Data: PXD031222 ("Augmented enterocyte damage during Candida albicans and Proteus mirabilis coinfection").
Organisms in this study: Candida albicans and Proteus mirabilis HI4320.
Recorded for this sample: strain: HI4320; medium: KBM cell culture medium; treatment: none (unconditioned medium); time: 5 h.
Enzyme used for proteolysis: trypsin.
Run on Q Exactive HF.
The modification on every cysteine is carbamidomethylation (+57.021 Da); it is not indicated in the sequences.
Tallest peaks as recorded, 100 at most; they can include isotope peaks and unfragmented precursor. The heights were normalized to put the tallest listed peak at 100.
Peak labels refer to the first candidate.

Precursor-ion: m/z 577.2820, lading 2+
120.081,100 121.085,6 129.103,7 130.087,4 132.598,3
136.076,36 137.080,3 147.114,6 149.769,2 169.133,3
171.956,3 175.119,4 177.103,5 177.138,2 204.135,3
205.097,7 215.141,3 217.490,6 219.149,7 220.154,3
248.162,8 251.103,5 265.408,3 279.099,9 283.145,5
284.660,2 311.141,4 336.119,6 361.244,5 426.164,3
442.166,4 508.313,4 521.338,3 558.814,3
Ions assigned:
y1 +K: 147.114
y2 +T: 248.162
y3 +L: 361.244
y4 +F: 508.313
b2 +FG: 205.097
y1-H2O: 129.103
y1-NH3: 130.087
a2: 177.103
internal LT: 215.141
internal YD-CO: 251.103
internal YD: 279.099
internal YF-CO: 283.145
internal YF: 311.141
internal GYD: 336.119
internal DYF: 426.164
Imm-F: 120.081
Imm-Y: 136.076
Imm-F M+1: 121.085
Imm-Y M+1: 137.080
Shortlist: {"FGYDYFLTK": "99%"}
Calculated mass: 1152.5492 Da
Error: +0.2 ppm
Backbone bonds with an ion: 5 of 8
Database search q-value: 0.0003
Taxon: Proteus mirabilis
Neutral mass: 1152.549 Da
Order not shown by the fragments: F1-G2, Y3-Y5